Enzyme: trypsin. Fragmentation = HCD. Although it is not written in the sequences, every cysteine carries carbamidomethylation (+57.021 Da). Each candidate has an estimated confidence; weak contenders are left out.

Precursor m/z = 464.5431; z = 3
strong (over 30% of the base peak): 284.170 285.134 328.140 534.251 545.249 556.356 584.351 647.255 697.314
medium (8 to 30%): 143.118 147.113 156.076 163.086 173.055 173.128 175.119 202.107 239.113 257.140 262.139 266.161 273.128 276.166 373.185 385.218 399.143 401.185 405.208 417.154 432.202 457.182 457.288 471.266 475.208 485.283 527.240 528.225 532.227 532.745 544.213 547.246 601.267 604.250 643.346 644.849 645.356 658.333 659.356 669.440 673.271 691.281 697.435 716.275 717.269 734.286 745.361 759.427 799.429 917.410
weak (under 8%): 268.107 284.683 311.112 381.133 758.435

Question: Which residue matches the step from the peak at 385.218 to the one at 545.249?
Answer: The residue mass of cysteine (C) with carbamidomethylation is 160.031, which matches the gap of 160.031.

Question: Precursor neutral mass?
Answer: The m/z less the proton mass (1.00728), all multiplied by 3, is 1390.607 Da.

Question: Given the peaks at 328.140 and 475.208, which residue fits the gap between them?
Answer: The distance between the peaks is 147.068, which fits the residue mass of phenylalanine (F), 147.068.

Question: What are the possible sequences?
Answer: [+43.0058]-FHFGDSLCTHK
Conf.: 0.99

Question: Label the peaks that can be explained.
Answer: 545.249 = y4 | 328.140 = b2 | 647.255 = b5 | 284.170 = y2 | 734.286 = b6 | 385.218 = y3 | 716.275 = b6-H2O | 266.161 = y2-H2O | 658.333 = y5 | 147.113 = y1 | 917.410 = y8 | 527.240 = y4-H2O | 457.182 = HFGD internal | 475.208 = b3 | 163.086 = a1 | 401.185 = y10 3+ | 532.745 = y9 2+ | 399.143 = CTH internal | 745.361 = y6 | 373.185 = y6 2+ | 273.128 = y4 2+ | 528.225 = y4-NH3 | 532.227 = b4 | 601.267 = y10 2+ | 381.133 = CTH-H2O internal